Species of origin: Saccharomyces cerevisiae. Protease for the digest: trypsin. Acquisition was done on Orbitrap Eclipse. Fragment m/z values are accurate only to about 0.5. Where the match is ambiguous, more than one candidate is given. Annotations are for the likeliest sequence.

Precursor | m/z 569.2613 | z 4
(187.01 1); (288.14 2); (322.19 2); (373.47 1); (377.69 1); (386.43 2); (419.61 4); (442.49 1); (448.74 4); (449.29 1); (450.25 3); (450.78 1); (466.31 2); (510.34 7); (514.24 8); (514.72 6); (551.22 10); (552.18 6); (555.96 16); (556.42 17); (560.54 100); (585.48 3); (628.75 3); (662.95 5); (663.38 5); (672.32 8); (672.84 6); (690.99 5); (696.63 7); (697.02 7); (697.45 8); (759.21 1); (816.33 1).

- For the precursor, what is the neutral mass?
  M = (m/z − 1.00728) × 4 = 2273.016 Da.

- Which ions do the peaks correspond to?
  386.43 y6^2, 419.61 y10^3, 448.74 y11^3, 450.25 y7^2, 514.24 y8^2, 551.22 b11-H2O^2, 560.54 b11^2, 628.75 y10^2, 672.32 y11^2

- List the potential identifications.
  DATSQENGQSTQQQQPPHHR (very strong)

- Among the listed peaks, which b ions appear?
  b11.

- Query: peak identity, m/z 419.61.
  The ion y10^3 accounts for m/z 419.61: the last 10 residues (TQQQQPPHHR), charge 3+.